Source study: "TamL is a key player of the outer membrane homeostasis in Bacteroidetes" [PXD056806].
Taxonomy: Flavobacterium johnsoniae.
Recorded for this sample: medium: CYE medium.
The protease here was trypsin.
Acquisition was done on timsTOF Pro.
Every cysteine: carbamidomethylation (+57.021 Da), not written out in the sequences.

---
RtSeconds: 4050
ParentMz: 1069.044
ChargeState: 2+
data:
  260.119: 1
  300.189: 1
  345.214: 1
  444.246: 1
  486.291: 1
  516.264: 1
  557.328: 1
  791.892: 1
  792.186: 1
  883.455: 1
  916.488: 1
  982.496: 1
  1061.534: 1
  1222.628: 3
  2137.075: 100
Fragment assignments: 260.119 [b3 +TAS], 444.246 [b5 +LA], 557.328 [b6 +I], 2137.075 [prec]
Call: TASLAIMNNPSYKLNADWK
Estimated probability: 60%
Alternative assignments: something unlisted (prob. 40%)
Measured neutral mass: 2136.073 Da